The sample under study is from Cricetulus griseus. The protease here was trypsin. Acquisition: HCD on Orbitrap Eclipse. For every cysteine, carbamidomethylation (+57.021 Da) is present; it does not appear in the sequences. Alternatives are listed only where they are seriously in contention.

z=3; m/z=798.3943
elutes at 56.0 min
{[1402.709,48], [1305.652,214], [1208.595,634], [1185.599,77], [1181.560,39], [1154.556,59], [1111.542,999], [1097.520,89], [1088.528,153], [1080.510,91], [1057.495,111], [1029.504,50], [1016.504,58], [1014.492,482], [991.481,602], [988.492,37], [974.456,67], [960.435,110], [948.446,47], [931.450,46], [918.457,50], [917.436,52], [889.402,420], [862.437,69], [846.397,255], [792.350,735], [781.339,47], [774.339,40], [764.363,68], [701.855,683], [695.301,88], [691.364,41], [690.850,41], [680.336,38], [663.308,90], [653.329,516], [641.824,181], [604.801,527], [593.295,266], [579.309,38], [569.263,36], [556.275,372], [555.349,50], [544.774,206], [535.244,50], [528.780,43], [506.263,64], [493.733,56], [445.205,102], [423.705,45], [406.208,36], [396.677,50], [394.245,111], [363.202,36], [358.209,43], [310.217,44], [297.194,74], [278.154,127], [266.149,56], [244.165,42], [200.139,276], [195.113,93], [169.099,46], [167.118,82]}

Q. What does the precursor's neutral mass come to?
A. Applying (m/z − 1.00728) × 3 yields 2392.161 Da.

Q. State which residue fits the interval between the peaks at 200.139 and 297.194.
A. Spacing 97.055 -> proline (P), residue mass 97.053.

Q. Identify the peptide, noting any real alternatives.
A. AKPPPGGEQEPPPPPAPQDVEMK
Probability: 0.99

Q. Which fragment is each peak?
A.
y2	278.154
y4	506.263
y7	846.397
y7^2+	423.705
y8	917.436
y9	1014.492
y10	1111.542
y10^2+	556.275
y11	1208.595
y11^2+	604.801
y12	1305.652
y12^2+	653.329
y13	1402.709
y13^2+	701.855
y21^2+	1097.520
b2	200.139
b3	297.194
b4	394.245
b9	862.437
b10	991.481
b11	1088.528
b11^2+	544.774
b12	1185.599
b12^2+	593.295
b13^2+	641.824
b6-NH3^2+	266.149
b10-NH3	974.456
int(PP-CO)	167.118
int(PP)	195.113
int(PPPA)	363.202
int(PPPGG)	406.208